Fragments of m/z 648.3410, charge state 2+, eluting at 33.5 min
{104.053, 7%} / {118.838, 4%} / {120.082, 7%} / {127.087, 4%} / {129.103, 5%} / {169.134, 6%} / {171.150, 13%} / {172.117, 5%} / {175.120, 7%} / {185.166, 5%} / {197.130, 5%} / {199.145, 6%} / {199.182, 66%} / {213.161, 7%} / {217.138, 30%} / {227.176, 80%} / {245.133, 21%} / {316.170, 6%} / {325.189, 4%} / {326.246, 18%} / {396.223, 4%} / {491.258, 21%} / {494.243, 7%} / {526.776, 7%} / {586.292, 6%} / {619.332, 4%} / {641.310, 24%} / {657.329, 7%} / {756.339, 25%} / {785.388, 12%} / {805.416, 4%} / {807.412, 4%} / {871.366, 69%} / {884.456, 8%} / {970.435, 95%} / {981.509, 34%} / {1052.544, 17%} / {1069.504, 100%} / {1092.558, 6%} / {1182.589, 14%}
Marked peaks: 175.120 y(1), 494.243 y(4), 641.310 y(5), 756.339 y(6), 871.366 y(7), 970.435 y(8), 1069.504 y(9), 1182.589 y(10), 227.176 b(2), 326.246 b(3), 199.182 a(2), 171.150 int VV-CO, 185.166 int LV-CO, 199.145 int VV, 213.161 int LV, 104.053 M immonium, 120.082 F immonium
Best hit: ILVVDDFSTMR (confidence 99%)
Modifications: none; Chemical formula: C57H94N14O18S; Monoisotopic mass: 1294.6591 Da; Bonds covered: 8 of 10; Source protein: Response regulator (C3Y92_11525, A0A4P6HM72); Residues: 9-19; Observed mass: 1294.667 Da

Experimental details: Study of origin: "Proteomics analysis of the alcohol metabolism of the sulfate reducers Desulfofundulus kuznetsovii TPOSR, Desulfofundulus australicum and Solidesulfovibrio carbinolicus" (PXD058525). Experimental condition: material: cells; genotype: wild type; treatment: electron donor: methanol; dose: 20 mM; medium: sulfate basal medium with cobalt and vitamin B12; time: mid-exponential phase. Proteolytic enzyme: trypsin. Run on Orbitrap Exploris 480, fragmented with HCD.